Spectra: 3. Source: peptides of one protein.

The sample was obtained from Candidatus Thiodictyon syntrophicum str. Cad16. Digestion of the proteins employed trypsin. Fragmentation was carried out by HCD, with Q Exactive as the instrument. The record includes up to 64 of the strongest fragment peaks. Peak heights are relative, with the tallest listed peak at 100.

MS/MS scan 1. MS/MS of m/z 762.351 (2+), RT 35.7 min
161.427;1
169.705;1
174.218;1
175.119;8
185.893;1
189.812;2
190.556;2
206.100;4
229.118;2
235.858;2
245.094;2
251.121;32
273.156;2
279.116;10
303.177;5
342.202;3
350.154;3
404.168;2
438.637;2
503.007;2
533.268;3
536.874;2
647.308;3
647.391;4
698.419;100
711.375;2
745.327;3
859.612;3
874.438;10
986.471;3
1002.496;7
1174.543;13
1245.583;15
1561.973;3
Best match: MFAGDQINNTEQR
Confidence in the match: confident, 99%
Explained peaks: 175.119: y1, 303.177: y2, 533.268: y4, 647.308: y5, 874.438: y7, 1002.496: y8, 1174.543: y10, 1245.583: y11, 279.116: b2, 350.154: b3, 745.327: b7-H2O, 251.121: a2

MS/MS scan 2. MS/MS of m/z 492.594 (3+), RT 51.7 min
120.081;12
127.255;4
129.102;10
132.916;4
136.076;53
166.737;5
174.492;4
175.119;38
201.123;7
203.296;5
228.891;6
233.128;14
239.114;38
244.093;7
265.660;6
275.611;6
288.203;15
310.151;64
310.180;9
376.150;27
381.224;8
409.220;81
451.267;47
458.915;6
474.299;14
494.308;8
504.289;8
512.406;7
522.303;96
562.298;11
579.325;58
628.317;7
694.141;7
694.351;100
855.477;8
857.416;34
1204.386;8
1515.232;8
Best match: THAVLPYDQYLR
Confidence in the match: confident, 99%
Explained peaks: 175.119: y1, 288.203: y2, 451.267: y3, 579.325: y4, 694.351: y5, 857.416: y6, 239.114: b2, 310.151: b3, 409.220: b4, 522.303: b5, 310.180: b6++, 562.298: y4-NH3, 504.289: b5-H2O, 381.224: a4, 494.308: a5, 244.093: int(DQ), 376.150: int(PYD), 136.076: immonium Y

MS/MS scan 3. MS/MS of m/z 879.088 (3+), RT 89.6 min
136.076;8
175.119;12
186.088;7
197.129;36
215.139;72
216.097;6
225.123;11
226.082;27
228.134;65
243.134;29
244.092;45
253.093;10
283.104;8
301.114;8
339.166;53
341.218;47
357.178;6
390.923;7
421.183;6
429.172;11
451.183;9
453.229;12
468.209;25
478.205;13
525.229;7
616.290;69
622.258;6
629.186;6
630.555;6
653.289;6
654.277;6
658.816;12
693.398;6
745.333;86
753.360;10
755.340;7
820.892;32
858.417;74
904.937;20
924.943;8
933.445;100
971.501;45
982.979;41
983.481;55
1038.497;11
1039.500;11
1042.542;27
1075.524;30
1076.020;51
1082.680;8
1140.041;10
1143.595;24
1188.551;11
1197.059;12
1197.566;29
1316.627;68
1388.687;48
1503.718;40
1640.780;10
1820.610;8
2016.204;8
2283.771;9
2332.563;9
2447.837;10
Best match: ELNEGQVGPAHDGSTTALLEYFMR
Confidence in the match: confident, 99%
Explained peaks: 175.119: y1, 453.229: y3, 616.290: y4, 745.333: y5, 858.417: y6, 971.501: y7, 1042.542: y8, 1143.595: y9, 1388.687: y12, 1503.718: y13, 1640.780: y14, 820.892: y14++, 904.937: y16++, 933.445: y17++, 982.979: y18++, 1075.524: y20++, 1140.041: y21++, 1197.059: y22++, 243.134: b2, 357.178: b3, 924.943: y17-NH3++, 1038.497: y19-NH3++, 1188.551: y22-NH3++, 225.123: b2-H2O, 339.166: b3-H2O, 468.209: b4-H2O, 525.229: b5-H2O, 653.289: b6-H2O, 654.277: b6-NH3, 215.139: a2, 186.088: int(GQ), 216.097: int(NE-CO), 226.082: int(NE-H2O), 228.134: int(LN), 244.092: int(NE), 253.093: int(HD), 283.104: int(NEG-H2O), 301.114: int(NEG), 421.183: int(PAHD), 429.172: int(NEGQ), 478.205: int(PAHDG), 136.076: immonium Y, 983.481: y18++ M+1, 1076.020: y20++ M+1, 1197.566: y22++ M+1

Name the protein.
Glucose-6-phosphate isomerase (pgi, A0A2K8U6P2).

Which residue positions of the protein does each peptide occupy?
MFAGDQINNTEQR (79-91), THAVLPYDQYLR (330-341), ELNEGQVGPAHDGSTTALLEYFMR (521-544).

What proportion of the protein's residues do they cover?
Residues covered: 49; residues in the protein: 552; coverage: 9%.